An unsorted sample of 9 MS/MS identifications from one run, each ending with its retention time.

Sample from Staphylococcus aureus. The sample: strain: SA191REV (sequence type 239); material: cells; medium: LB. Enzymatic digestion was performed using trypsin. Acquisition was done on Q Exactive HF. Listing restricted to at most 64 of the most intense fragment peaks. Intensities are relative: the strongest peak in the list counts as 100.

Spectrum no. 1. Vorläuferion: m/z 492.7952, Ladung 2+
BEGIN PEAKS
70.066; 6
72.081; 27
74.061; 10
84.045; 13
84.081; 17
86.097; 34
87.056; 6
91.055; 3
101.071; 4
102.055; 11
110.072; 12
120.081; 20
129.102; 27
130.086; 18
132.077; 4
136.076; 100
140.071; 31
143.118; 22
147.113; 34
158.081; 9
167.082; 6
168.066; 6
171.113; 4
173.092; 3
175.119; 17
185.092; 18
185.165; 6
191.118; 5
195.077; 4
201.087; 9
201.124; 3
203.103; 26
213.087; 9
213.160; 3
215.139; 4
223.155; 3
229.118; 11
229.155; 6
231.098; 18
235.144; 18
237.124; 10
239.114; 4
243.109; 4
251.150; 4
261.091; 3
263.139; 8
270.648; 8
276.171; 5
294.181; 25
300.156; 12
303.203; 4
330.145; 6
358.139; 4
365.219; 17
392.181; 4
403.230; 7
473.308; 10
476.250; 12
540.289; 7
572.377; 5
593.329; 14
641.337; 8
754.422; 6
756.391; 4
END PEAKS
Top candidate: GLNQVGLGVK - 0.99
Ion assignments:
147.11,y1 +K
303.20,y3 +GV
473.31,y5 +GL
572.38,y6 +V
171.11,b2 +GL
129.10,y1-H2O
130.09,y1-NH3
229.16,y2-NH3
143.12,a2
72.08,immonium V
84.05,immonium Q-NH3
84.08,immonium K-NH3
86.10,immonium L/I
87.06,immonium N
101.07,immonium Q
Elution time: 59.3 minutes

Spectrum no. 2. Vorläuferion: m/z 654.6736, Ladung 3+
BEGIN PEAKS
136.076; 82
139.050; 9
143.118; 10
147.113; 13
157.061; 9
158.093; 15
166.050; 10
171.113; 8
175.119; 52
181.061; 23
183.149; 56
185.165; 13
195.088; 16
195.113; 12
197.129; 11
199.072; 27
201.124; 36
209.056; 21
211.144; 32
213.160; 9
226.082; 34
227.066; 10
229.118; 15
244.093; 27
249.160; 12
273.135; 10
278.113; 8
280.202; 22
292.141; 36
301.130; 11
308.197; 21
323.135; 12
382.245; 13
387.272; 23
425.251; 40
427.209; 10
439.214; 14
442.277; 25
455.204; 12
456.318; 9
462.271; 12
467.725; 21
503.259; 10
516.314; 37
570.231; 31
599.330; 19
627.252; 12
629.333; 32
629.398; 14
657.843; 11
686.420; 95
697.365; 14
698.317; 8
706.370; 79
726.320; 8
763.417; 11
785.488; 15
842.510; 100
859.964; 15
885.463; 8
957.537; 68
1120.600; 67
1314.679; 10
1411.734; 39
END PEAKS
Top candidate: ENPPIPGHYDGVGIEIVR - 0.99
Ion assignments:
175.12,y1 +R
387.27,y3 +IV
516.31,y4 +E
629.40,y5 +I
686.42,y6 +G
785.49,y7 +V
842.51,y8 +G
957.54,y9 +D
1120.60,y10 +Y
629.33,y11²⁺ +H
1314.68,y12 +G
657.84,y12²⁺
1411.73,y13 +P
706.37,y13²⁺
859.96,y16²⁺ +PPI
244.09,b2 +EN
158.09,y1-NH3
697.37,y13-H2O²⁺
226.08,b2-H2O
227.07,b2-NH3
323.14,b3-H2O
143.12,int(GI-CO)
171.11,int(GI)
183.15,int(PI-CO)
185.17,int(IV-CO)
195.09,int(GH)
195.11,int(PP)
211.14,int(PI)
213.16,int(IV)
273.14,int(HY-CO)
292.14,int(PGH)
301.13,int(HY)
308.20,int(PPI)
455.20,int(PGHY)
462.27,int(PPIPG)
570.23,int(PGHYD)
599.33,int(PPIPGH)
627.25,int(PGHYDG)
136.08,immonium Y
Elution time: 78.6 minutes

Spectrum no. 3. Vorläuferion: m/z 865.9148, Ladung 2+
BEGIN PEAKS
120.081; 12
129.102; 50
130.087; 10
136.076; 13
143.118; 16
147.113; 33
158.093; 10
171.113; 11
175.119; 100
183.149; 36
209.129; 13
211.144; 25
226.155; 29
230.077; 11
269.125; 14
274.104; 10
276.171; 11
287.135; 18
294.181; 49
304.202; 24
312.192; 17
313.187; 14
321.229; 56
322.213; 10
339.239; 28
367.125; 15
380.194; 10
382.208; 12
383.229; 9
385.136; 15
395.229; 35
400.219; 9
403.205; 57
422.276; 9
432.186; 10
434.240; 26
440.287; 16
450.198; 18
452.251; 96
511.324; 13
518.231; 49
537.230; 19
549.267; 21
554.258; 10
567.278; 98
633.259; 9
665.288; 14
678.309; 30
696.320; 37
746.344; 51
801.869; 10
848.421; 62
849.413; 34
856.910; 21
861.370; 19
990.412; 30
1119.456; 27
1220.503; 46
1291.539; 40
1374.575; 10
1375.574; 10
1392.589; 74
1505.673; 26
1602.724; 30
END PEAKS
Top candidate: KPITATEEDLDDNNR - 0.99
Ion assignments:
175.12,y1 +R
403.21,y3 +NN
518.23,y4 +D
633.26,y5 +D
746.34,y6 +L
861.37,y7 +D
990.41,y8 +E
1119.46,y9 +E
1220.50,y10 +T
1291.54,y11 +A
1392.59,y12 +T
1505.67,y13 +I
1602.72,y14 +P
801.87,y14²⁺
226.16,b2 +KP
339.24,b3 +I
440.29,b4 +T
511.32,b5 +A
158.09,y1-NH3
1374.58,y12-H2O
1375.57,y12-NH3
209.13,b2-NH3
321.23,b3-H2O
322.21,b3-NH3
422.28,b4-H2O
856.91,precursor-H2O²⁺
183.15,int(PI-CO)
211.14,int(PI)
230.08,int(DN)
294.18,int(PIT-H2O)
312.19,int(PIT)
383.23,int(PITA)
Elution time: 46.0 minutes

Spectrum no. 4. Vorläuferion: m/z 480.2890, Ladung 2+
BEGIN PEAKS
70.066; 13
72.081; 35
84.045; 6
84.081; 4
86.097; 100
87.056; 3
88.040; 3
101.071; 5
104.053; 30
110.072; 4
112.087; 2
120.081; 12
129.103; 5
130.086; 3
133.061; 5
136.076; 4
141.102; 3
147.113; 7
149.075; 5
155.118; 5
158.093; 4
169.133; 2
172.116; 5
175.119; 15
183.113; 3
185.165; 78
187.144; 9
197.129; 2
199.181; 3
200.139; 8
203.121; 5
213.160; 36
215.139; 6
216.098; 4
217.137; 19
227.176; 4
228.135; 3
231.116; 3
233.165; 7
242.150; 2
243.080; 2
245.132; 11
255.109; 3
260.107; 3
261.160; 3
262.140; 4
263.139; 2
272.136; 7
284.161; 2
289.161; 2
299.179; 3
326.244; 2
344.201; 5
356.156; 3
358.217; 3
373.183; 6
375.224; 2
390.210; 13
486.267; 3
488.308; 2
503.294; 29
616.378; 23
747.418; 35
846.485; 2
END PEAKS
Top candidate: LVMLLTNR - 0.99
Ion assignments:
175.12,y1 +R
289.16,y2 +N
390.21,y3 +T
503.29,y4 +L
616.38,y5 +L
747.42,y6 +M
846.49,y7 +V
213.16,b2 +LV
344.20,b3 +M
158.09,y1-NH3
272.14,y2-NH3
373.18,y3-NH3
486.27,y4-NH3
185.17,a2
187.14,int(LT-CO)
197.13,int(LT-H2O)
199.18,int(LL-CO)
203.12,int(VM-CO)
215.14,int(LT)
216.10,int(TN)
217.14,int(ML-CO)
227.18,int(LL)
231.12,int(VM)
245.13,int(ML)
358.22,int(MLL)
72.08,immonium V
86.10,immonium L/I
87.06,immonium N
104.05,immonium M
112.09,immonium R-NH3
Elution time: 74.3 minutes

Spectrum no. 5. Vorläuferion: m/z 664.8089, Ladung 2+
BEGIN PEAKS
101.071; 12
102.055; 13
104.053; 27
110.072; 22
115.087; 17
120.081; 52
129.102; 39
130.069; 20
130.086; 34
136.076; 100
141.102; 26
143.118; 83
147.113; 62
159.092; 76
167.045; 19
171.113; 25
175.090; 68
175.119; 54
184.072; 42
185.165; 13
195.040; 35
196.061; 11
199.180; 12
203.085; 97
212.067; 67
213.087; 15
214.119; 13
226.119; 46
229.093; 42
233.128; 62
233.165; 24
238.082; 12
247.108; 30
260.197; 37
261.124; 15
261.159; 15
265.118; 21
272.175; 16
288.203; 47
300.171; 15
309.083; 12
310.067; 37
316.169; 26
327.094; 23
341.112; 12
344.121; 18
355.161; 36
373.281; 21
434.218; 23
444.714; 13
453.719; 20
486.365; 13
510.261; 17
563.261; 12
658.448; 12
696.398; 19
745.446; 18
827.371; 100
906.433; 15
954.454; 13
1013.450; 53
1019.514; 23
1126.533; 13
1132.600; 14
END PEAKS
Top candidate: MALWYTEMQR - 0.99
Ion assignments:
175.12,y1 +R
434.22,y3 +MQ
563.26,y4 +E
827.37,y6 +YT
1013.45,y7 +W
1126.53,y8 +L
203.09,b2 +MA
316.17,b3 +L
175.09,a2
101.07,immonium Q
102.06,immonium E
104.05,immonium M
136.08,immonium Y
159.09,immonium W
Probably mixed in: NNDPYPQELEHTALLIK, 3+, precursor 665.68. Ions: y1 147.11, b2 229.09, y2 260.20, b3 344.12, y3 373.28, y4 486.37, y6 658.45
Elution time: 82.4 minutes

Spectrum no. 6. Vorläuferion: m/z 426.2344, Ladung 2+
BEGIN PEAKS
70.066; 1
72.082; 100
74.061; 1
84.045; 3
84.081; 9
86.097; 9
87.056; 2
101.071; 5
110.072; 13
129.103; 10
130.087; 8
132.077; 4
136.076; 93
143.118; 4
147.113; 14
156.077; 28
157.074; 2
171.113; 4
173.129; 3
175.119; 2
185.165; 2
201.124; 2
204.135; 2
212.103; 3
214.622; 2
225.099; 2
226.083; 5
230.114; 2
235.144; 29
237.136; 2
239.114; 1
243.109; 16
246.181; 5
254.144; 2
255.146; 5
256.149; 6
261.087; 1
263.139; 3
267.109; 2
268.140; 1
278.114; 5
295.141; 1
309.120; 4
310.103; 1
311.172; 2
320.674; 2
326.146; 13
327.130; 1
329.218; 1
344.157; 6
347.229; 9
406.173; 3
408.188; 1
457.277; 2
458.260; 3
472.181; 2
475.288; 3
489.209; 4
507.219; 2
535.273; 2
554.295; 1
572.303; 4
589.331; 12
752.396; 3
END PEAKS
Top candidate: VYNQTVK - 0.99
Ion assignments:
147.11,y1 +K
246.18,y2 +V
347.23,y3 +T
475.29,y4 +Q
589.33,y5 +N
752.40,y6 +Y
263.14,b2 +VY
129.10,y1-H2O
130.09,y1-NH3
329.22,y3-H2O
457.28,y4-H2O
458.26,y4-NH3
572.30,y5-NH3
235.14,a2
173.13,int(TV-CO)
201.12,int(TV)
212.10,int(QT-H2O)
230.11,int(QT)
243.11,int(NQ)
278.11,int(YN)
326.15,int(NQT-H2O)
344.16,int(NQT)
406.17,int(YNQ)
507.22,int(YNQT)
72.08,immonium V
74.06,immonium T
84.05,immonium Q-NH3
84.08,immonium K-NH3
87.06,immonium N
101.07,immonium Q
136.08,immonium Y
Elution time: 33.0 minutes

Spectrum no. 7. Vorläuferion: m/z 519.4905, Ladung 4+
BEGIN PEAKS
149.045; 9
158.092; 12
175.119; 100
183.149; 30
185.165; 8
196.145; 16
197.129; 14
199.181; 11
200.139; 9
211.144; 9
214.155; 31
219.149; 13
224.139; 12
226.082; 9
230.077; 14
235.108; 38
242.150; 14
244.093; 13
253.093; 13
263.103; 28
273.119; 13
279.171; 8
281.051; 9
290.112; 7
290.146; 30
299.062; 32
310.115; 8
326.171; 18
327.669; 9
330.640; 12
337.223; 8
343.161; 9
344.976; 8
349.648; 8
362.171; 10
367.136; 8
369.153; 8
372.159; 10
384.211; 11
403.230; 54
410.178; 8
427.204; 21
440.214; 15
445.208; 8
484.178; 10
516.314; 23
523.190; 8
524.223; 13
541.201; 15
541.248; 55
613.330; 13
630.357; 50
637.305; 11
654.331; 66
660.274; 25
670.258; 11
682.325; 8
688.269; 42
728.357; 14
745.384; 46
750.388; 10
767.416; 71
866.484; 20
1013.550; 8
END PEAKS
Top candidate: SSGHDGFMQDFVLLNHDR - 0.99
Ion assignments:
175.12,y1 +R
290.15,y2 +D
427.20,y3 +H
541.25,y4 +N
654.33,y5 +L
327.67,y5²⁺
767.42,y6 +L
384.21,y6²⁺
866.48,y7 +V
1013.55,y8 +F
369.15,b4
484.18,b5 +D
541.20,b6 +G
688.27,b7 +F
158.09,y1-NH3
273.12,y2-NH3
410.18,y3-NH3
524.22,y4-NH3
637.31,y5-NH3
750.39,y6-NH3
523.19,b6-H2O
670.26,b7-H2O
660.27,a7
235.11,int(DF-CO)
244.09,int(QD)
253.09,int(HD)
263.10,int(DF)
310.12,int(GHD)
362.17,int(DFV)
367.14,int(NHD)
Elution time: 83.2 minutes

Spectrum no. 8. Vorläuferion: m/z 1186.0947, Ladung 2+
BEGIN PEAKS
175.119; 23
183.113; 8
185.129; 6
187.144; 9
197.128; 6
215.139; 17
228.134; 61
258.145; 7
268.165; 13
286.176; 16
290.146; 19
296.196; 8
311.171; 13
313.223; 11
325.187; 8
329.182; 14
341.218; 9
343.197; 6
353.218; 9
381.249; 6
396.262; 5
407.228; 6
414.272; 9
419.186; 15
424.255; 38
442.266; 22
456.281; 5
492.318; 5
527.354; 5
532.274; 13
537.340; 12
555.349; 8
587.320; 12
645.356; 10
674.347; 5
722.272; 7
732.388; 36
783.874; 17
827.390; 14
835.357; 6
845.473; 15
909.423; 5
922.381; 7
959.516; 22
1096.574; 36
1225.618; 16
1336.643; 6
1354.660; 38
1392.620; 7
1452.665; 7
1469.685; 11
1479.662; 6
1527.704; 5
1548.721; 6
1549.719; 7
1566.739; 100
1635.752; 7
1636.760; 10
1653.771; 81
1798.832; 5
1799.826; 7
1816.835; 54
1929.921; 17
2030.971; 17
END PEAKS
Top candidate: GVAITLYSPDEEHNISLIEDR - 0.99
Ion assignments:
175.12,y1 +R
290.15,y2 +D
419.19,y3 +E
532.27,y4 +I
645.36,y5 +L
732.39,y6 +S
845.47,y7 +I
959.52,y8 +N
1096.57,y9 +H
1225.62,y10 +E
1354.66,y11 +E
1469.69,y12 +D
1566.74,y13 +P
783.87,y13²⁺
1653.77,y14 +S
827.39,y14²⁺
1816.84,y15 +Y
1929.92,y16 +L
2030.97,y17 +T
228.13,b3 +GVA
341.22,b4 +I
442.27,b5 +T
555.35,b6 +L
1336.64,y11-H2O
1452.67,y12-NH3
1548.72,y13-H2O
1549.72,y13-NH3
1635.75,y14-H2O
1798.83,y15-H2O
424.26,b5-H2O
537.34,b6-H2O
313.22,a4
414.27,a5
527.35,a6
185.13,int(AI)
187.14,int(IT-CO)
197.13,int(IT-H2O)
215.14,int(IT)
268.17,int(AIT-H2O)
286.18,int(AIT)
722.27,int(PDEEHN)
1636.76,y14-H2O+i
1799.83,y15-H2O+i
Elution time: 88.1 minutes

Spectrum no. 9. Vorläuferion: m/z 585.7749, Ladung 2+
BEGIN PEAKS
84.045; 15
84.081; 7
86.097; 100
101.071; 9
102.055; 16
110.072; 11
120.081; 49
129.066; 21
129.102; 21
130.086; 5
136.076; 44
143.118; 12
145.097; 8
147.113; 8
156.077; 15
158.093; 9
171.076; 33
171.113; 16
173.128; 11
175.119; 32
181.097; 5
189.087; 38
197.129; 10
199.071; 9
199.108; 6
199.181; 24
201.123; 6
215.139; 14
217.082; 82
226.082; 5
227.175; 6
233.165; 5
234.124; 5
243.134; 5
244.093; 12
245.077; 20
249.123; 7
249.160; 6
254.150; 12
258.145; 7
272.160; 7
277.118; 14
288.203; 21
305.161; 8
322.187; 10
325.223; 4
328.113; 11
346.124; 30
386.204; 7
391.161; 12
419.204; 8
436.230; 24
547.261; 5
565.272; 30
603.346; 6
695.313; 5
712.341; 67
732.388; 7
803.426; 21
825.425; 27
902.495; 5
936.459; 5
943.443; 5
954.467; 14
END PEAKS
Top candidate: TDELFENFR - 0.99
Ion assignments:
175.12,y1 +R
322.19,y2 +F
436.23,y3 +N
565.27,y4 +E
712.34,y5 +F
825.43,y6 +L
954.47,y7 +E
217.08,b2 +TD
346.12,b3 +E
158.09,y1-NH3
305.16,y2-NH3
419.20,y3-NH3
547.26,y4-H2O
695.31,y5-NH3
936.46,y7-H2O
199.07,b2-H2O
328.11,b3-H2O
189.09,a2
215.14,int(EL-CO)
226.08,int(EN-H2O)
243.13,int(EL)
244.09,int(EN)
245.08,int(DE)
249.12,int(FE-CO)
277.12,int(FE)
391.16,int(FEN)
84.05,immonium E-H2O
86.10,immonium L/I
102.06,immonium E
120.08,immonium F
Elution time: 77.5 minutes